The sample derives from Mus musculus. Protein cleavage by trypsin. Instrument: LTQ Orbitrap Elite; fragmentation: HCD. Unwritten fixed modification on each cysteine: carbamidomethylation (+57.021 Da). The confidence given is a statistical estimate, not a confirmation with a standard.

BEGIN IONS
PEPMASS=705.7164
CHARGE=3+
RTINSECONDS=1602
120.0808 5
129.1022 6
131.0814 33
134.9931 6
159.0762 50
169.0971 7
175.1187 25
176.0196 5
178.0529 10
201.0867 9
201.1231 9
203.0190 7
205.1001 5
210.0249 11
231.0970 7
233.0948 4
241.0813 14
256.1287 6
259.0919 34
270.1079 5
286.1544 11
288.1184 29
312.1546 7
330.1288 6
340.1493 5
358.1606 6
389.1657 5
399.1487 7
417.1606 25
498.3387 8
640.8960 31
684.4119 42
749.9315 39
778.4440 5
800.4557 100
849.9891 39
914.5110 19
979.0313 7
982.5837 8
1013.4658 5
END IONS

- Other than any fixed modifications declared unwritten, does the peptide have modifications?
  No.

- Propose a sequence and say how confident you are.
  #1 SAEEVTMSPAITIMRPILR	firm

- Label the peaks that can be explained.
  {"a2": 131.0814, "b2": 159.0762, "PA internal": 169.0971, "y1": 175.1187, "AE internal": 201.0867, "VT internal": 201.1231, "TM-28 internal": 205.1001, "EE-28 internal": 231.0970, "TM internal": 233.0948, "EE-18 internal": 241.0813, "SPA internal": 256.1287, "EE internal": 259.0919, "b3-18": 270.1079, "b3": 288.1184, "AEE internal": 330.1288, "EEV-18 internal": 340.1493, "EEV internal": 358.1606, "a4": 389.1657, "b4-18": 399.1487, "b4": 417.1606, "y4": 498.3387, "y11^2": 640.8960, "y12^2": 684.4119, "y13^2": 749.9315, "y14^2": 800.4557, "y15^2": 849.9891, "y16^2": 914.5110, "y17^2": 979.0313, "y8-17": 982.5837}

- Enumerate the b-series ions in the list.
  b2, b3 and b4.

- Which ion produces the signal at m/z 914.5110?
  The peak at m/z 914.5110 is the ion y16^2, which here means the last 16 residues (EVTMSPAITIMRPILR), charge 2+.